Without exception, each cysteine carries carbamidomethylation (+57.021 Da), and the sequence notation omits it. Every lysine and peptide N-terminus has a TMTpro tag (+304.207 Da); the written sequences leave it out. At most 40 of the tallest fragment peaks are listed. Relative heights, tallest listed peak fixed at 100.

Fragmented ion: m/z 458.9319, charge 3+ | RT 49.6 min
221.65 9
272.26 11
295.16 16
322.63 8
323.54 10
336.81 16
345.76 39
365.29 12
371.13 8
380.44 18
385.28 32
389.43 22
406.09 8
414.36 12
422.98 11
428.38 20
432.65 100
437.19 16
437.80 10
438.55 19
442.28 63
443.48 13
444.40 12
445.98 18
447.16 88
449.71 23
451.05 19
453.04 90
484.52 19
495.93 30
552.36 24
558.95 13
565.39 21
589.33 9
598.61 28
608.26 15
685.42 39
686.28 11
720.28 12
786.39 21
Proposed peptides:
1. HFTSNVLPR (99%)
Modified residues: only the fixed ones | Calculated mass: 1373.7740 Da | Error: -0.1 ppm | Share of listed intensity explained: 46% | Backbone bonds with an ion: 6 of 8 | Observed mass: 1373.774 Da
Matched peaks:
  221.65 b1++
  272.26 y2
  295.16 b2++
  345.76 b3++
  380.44 b4-H2O++
  385.28 y3
  389.43 b4++
  414.36 a1
  442.28 b1
  453.04 prec-H2O+++
  495.93 b6++
  552.36 b7++
  589.33 b2
  685.42 y6
  686.28 y6 isotope
  786.39 y7

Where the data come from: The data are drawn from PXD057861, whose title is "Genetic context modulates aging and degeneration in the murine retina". Material from Mus musculus was analysed. Experimental condition: material: retina; mixed conditions: nine mouse strains at 4, 12 and 18 months, both sexes, plus pooled carrier channel. Protein cleavage by trypsin. These are CID spectra acquired on Orbitrap Eclipse. Fragment m/z values are accurate only to about 0.5.